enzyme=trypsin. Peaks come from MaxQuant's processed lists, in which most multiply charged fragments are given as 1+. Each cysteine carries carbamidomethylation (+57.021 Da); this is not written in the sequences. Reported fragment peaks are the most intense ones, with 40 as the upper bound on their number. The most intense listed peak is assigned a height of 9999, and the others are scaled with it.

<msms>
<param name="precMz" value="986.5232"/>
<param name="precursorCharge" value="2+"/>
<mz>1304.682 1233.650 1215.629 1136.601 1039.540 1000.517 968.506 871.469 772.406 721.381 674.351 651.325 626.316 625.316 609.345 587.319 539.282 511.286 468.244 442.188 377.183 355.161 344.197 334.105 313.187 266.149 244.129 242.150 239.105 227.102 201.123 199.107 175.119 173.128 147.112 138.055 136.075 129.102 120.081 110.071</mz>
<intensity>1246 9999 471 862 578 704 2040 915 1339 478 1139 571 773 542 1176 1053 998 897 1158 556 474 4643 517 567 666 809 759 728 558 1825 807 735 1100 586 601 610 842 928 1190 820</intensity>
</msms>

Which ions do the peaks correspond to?
  147.112 y1
  625.316 y5
  968.506 y8
  1039.540 y9
  1136.601 y10
  1233.650 y11
  1304.682 y12
  201.123 b2
  129.102 y1-H2O
  1215.629 y11-H2O
  651.325 b6-NH3
  721.381 b7-H2O
  173.128 a2
  199.107 internal PE-CO
  227.102 internal PE
  242.150 internal QL
  266.149 internal APP
  313.187 internal QLA
  344.197 internal PFV
  355.161 internal PEQ
  442.188 internal SPEQ
  468.244 internal PEQL
  539.282 internal PEQLA
  120.081 imm. F
  136.075 imm. Y

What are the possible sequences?
LSPEQLAPPAPFVYVESK [99%]

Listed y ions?
y1, y5, y8, y9, y10, y11 and y12.

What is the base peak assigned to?
The signal at m/z 1233.650 corresponds to y11, namely the last 11 residues (PPAPFVYVESK), charge 1+.

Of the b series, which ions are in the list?
b2.